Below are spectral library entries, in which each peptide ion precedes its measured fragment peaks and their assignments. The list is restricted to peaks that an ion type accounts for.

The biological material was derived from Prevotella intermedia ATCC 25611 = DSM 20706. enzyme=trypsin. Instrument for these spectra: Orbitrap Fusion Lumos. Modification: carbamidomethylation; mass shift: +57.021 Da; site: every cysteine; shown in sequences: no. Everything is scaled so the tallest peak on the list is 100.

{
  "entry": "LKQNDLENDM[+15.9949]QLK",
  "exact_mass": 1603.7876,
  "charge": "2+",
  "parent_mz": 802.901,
  "data": [[129.102, 100, "y1-H2O+"], [147.113, 16, "y1+"], [242.186, 37, "b2+"], [260.197, 9, "y2+"], [358.136, 10, "int(QND)"], [370.245, 41, "b3+"], [471.292, 13, "y4-CH4SO+"], [486.234, 10, "int(KQND)"], [535.293, 16, "y4+"], [599.315, 15, "b5+"], [650.315, 9, "y5+"], [714.361, 28, "y12-CH4SO++"], [746.359, 38, "y12++"], [764.362, 20, "y6+"], [770.901, 32, "prec-CH4SO++"], [829.406, 18, "y7-CH4SO+"], [841.440, 9, "b7+"], [893.404, 28, "y7+"], [942.489, 19, "y8-CH4SO+"], [1006.487, 24, "y8+"], [1057.514, 10, "y9-CH4SO+"], [1171.555, 35, "y10-CH4SO+"], [1235.556, 31, "y10+"], [1281.603, 14, "b11-CH4SO+"], [1299.618, 30, "y11-CH4SO+"], [1346.592, 14, "y11-NH3+"], [1363.618, 24, "y11+"]]
}
Reliability: almost certain

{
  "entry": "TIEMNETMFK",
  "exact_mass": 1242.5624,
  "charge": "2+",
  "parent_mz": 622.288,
  "data": [[86.096, 9, "immonium L/I"], [102.055, 3, "immonium E"], [120.080, 11, "immonium F"], [129.102, 9, "y1-H2O+"], [130.086, 3, "y1-NH3+"], [147.113, 8, "y1+"], [187.144, 100, "a2+"], [215.139, 21, "b2+"], [243.134, 3, "int(IE)"], [244.092, 3, "int(NE)"], [294.181, 6, "y2+"], [344.181, 3, "b3+"], [425.222, 7, "y3+"], [476.183, 3, "int(MNET)"], [526.270, 9, "y4+"], [563.250, 2, "y9-NH3++"], [655.312, 5, "y5+"], [769.359, 6, "y6+"], [900.398, 14, "y7+"], [1011.430, 6, "y8-H2O+"], [1029.440, 51, "y8+"], [1142.526, 2, "y9+"]]
}
Reliability: almost certain

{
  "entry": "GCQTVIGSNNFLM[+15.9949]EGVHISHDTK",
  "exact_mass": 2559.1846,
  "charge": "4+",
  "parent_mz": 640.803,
  "data": [[120.081, 41, "immonium F"], [129.102, 14, "y1-H2O+"], [147.113, 11, "y1+"], [173.128, 21, "int(TV-CO)"], [183.113, 13, "int(TV-H2O)"], [190.064, 13, "a2+"], [201.123, 17, "int(TV)"], [212.103, 12, "int(QT-H2O)"], [218.059, 35, "b2+"], [230.113, 11, "int(QT)"], [248.161, 76, "y2+"], [346.118, 11, "b3+"], [363.187, 11, "y3+"], [373.147, 9, "int(GSNN)"], [429.155, 29, "b4-H2O+"], [447.166, 24, "b4+"], [497.259, 14, "y9++"], [528.224, 45, "b5-H2O+"], [546.234, 26, "b5+"], [561.781, 10, "y10++"], [587.279, 47, "y5+"], [603.300, 10, "y11-CH4SO++"], [635.298, 62, "y11++"], [659.318, 12, "b6+"], [659.841, 27, "y12-CH4SO++"], [691.840, 100, "y12++"], [700.362, 19, "y6+"], [733.376, 11, "y13-CH4SO++"], [733.876, 12, "y13-CH4SO++ isotope"], [765.375, 46, "y13++"], [790.395, 8, "y14-CH4SO++"], [813.883, 13, "y14-NH3++"], [822.395, 28, "y14++"], [837.421, 39, "y7+"], [870.901, 9, "y15-NH3++"], [914.423, 9, "y16-NH3++"], [919.442, 9, "y17-CH4SO++"], [919.945, 12, "y17-CH4SO++ isotope"], [942.932, 38, "y17-NH3++"], [951.443, 45, "y17++"], [993.510, 19, "y9+"], [1007.983, 13, "y18++"], [1122.551, 20, "y10+"], [1205.589, 9, "y11-CH4SO+"], [1269.585, 12, "y11+"]]
}
Reliability: almost certain

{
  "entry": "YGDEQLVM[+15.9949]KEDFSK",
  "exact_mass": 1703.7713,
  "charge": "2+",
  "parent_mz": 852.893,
  "data": [[129.102, 50, "y1-H2O+"], [130.086, 20, "y1-NH3+"], [136.076, 91, "immonium Y"], [147.113, 38, "y1+"], [173.056, 12, "int(GD)"], [216.134, 12, "y2-H2O+"], [221.092, 30, "b2+"], [234.145, 80, "y2+"], [240.098, 11, "int(EQ-H2O)"], [245.077, 24, "int(DE)"], [258.108, 20, "int(EQ)"], [276.138, 15, "int(M[+15.9949]K)"], [302.098, 22, "int(GDE)"], [336.119, 100, "b3+"], [373.135, 21, "int(DEQ)"], [381.214, 67, "y3+"], [430.158, 17, "int(GDEQ)"], [437.167, 24, "a4+"], [447.151, 19, "b4-H2O+"], [465.162, 43, "b4+"], [496.241, 49, "y4+"], [575.211, 13, "b5-H2O+"], [576.195, 22, "b5-NH3+"], [593.221, 46, "b5+"], [607.274, 23, "y5-H2O+"], [625.283, 45, "y5+"], [653.340, 15, "y11-CH4SO++"], [678.309, 15, "a6+"], [685.337, 18, "y11++"], [688.295, 14, "b6-H2O+"], [689.276, 16, "b6-NH3+"], [706.306, 36, "b6+"], [739.362, 19, "y13-CH4SO++"], [753.378, 61, "y6+"], [771.359, 13, "y13++"], [787.365, 11, "b7-H2O+"], [805.375, 19, "b7+"], [820.895, 84, "prec-CH4SO++"], [836.415, 89, "y7-CH4SO+"], [843.886, 12, "prec-H2O++"], [844.390, 15, "prec-H2O++ isotope"], [900.413, 77, "y7+"], [935.484, 93, "y8-CH4SO+"], [981.473, 11, "y8-H2O+"], [982.476, 12, "y8-H2O+ isotope"], [999.482, 84, "y8+"], [1048.568, 68, "y9-CH4SO+"], [1112.563, 44, "y9+"], [1240.620, 16, "y10+"], [1260.573, 17, "b11-CH4SO+"], [1324.574, 18, "b11+"]]
}
Reliability: almost certain